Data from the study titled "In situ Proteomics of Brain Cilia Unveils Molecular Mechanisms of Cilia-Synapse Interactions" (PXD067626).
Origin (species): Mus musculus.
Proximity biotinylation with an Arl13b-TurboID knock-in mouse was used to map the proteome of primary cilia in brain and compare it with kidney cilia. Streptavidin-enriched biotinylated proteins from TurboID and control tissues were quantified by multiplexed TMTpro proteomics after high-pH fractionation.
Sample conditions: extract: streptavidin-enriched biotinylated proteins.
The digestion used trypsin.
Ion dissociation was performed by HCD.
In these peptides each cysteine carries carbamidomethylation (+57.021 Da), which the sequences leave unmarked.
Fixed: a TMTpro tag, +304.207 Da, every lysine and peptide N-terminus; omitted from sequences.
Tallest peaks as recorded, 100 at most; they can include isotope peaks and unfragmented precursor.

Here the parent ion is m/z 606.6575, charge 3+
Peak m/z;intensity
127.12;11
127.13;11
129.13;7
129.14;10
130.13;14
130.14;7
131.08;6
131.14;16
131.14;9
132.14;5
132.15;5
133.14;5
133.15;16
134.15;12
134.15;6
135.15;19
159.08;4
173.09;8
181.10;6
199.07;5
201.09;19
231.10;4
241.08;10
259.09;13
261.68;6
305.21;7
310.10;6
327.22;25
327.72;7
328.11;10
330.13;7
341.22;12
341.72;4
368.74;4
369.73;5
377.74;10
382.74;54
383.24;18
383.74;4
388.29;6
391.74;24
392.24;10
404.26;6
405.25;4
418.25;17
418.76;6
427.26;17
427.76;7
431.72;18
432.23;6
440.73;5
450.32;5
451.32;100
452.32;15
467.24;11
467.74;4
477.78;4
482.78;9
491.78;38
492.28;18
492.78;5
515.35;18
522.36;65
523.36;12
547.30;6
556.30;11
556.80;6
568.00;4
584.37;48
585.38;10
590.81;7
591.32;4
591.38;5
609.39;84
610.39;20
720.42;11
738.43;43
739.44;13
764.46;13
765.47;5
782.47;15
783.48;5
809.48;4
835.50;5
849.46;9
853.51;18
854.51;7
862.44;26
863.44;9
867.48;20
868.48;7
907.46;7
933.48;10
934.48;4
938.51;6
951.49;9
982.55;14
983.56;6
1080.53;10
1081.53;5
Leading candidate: PLS(+79.97)PTAEESAK (99%)
Elemental formula: C64[13C]14H131N14[15N]4O28P | Calculated monoisotopic mass: 1816.9469 Da | Share of listed intensity explained: 65% | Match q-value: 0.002 | Protein: Protein bassoon (Bsn, O88737) | Protein positions: 2864-2874 | Observed mass: 1816.951 Da
Matched peaks: 127.12 tag reporter, 127.13 tag reporter, 129.13 tag reporter, 129.14 tag reporter, 130.13 tag reporter, 130.14 tag reporter, 131.08 SA-CO internal, 131.14 tag reporter, 131.14 tag reporter, 132.14 tag reporter, 132.15 tag reporter, 133.14 tag reporter, 133.15 tag reporter, 134.15 tag reporter, 134.15 tag reporter, 135.15 tag reporter, 159.08 SA internal, 173.09 TA internal, 201.09 AE internal, 231.10 EE-CO internal, 241.08 EE-H2O internal, 259.09 EE internal, 261.68 y2^2+, 305.21 tag ion, 330.13 AEE internal, 451.32 y1, 452.32 y1 M+1, 515.35 b2, 522.36 y2, 523.36 y2 M+1, 584.37 b3-H3PO4, 585.38 b3-H3PO4 M+1, 591.38 y3-H2O, 609.39 y3, 610.39 y3 M+1, 720.42 y4-H2O, 738.43 y4, 739.44 y4 M+1, 782.47 b5-H3PO4, 783.48 b5-H3PO4 M+1, 849.46 y5-H2O, 853.51 b6-H3PO4, 854.51 b6-H3PO4 M+1, 862.44 b5-H2O, 863.44 b5-H2O M+1, 867.48 y5, 868.48 y5 M+1, 933.48 b6-H2O, 934.48 b6-H2O M+1, 938.51 y6, 951.49 b6, 982.55 b7-H3PO4, 983.56 b7-H3PO4 M+1, 1080.53 b7, 1081.53 b7 M+1